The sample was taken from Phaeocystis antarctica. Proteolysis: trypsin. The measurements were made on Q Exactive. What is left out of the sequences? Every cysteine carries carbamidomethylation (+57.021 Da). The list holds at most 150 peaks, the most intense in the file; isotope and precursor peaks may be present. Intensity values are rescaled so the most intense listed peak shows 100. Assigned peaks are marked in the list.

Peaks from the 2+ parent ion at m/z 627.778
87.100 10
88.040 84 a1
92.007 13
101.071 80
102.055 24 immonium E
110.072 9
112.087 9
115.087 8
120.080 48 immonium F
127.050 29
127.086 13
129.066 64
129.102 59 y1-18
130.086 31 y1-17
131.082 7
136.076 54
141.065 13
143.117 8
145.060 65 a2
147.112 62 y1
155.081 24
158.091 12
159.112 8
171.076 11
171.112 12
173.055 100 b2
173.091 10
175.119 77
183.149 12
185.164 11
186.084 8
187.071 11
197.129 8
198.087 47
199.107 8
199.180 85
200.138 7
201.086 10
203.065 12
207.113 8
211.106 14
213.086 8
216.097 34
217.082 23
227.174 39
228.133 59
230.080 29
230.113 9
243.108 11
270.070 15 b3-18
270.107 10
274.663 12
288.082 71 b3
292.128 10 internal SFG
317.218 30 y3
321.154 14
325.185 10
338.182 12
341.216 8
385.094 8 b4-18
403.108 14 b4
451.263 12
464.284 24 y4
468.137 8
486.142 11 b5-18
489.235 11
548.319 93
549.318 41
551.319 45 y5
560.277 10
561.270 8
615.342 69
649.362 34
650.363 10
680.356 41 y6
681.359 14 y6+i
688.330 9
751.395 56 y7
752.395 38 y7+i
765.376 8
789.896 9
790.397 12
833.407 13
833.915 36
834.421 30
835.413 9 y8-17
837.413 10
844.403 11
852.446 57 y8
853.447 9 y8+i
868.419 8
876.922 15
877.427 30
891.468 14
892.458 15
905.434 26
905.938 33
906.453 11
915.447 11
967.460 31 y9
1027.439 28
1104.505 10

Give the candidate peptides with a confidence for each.
- DGDDTAESFGIK (confident)
Probable co-eluting peptide: AGSSTRPGFEGGQTPLYR (3+, m/z 627.65): b2 129.066, y1 175.119, b3 216.097, y2 338.182, y3 451.263, y4 548.319, b6 560.277, y5 649.362, y8 891.468, b12 1104.505